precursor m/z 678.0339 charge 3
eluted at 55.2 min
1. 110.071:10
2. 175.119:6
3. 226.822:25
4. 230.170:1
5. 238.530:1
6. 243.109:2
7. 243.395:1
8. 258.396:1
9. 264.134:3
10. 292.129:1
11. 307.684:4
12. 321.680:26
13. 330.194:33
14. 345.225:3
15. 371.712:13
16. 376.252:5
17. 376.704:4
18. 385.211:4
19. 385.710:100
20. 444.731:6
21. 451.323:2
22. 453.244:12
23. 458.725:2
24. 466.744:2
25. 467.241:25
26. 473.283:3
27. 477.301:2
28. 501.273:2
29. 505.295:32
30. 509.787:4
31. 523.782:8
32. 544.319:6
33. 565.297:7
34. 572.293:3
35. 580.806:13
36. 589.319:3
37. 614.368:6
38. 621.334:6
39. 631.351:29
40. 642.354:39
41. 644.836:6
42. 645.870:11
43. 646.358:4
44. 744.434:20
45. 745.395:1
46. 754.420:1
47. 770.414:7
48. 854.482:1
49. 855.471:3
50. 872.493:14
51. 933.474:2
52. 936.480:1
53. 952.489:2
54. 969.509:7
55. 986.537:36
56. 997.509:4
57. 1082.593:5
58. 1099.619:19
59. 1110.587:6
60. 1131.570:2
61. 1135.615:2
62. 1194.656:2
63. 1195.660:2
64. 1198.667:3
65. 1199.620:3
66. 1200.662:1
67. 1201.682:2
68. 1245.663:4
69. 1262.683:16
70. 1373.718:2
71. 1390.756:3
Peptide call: [+304.2071]-AEHQYLNQLSAQGIR - very high, 99%
Elemental formula: C82[13C]7H143N25[15N]2O27
Theoretical neutral mass: 2031.0822 Da
Precursor error: -1.2 ppm
Cleavages seen: 13 of 14
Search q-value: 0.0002
Order not shown by the fragments: G13-I14
Marked peaks: 385.710 b(4)^2+ | 642.354 b(3) | 986.537 y(9) | 505.295 b(2) | 631.351 y(6) | 321.680 b(3)^2+ | 467.241 b(5)^2+ | 744.434 y(7) | 1099.619 y(10) | 1262.683 y(11) | 872.493 y(8) | 580.806 b(7)^2+ | 110.071 immonium H | 523.782 b(6)^2+ | 770.414 b(4) | 969.509 y(9)-17 | 644.836 b(8)^2+ | 175.119 y(1) | 544.319 y(5) | 1082.593 y(10)-17 | 376.252 b(1) | 376.704 b(4)-18^2+ | 1245.663 y(11)-17 | 1390.756 y(12) | 855.471 y(8)-17 | 345.225 y(3) | 473.283 y(4) | 572.293 b(7)-17^2+ | 264.134 internal QY-28 | 243.109 internal NQ | 458.725 b(5)-17^2+ | 477.301 a(2) | 1373.718 y(12)-17 | 933.474 b(5) | 854.482 y(8)-18 | 292.129 internal QY

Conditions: enzyme=trypsin. Spectra were acquired on Orbitrap Fusion Lumos.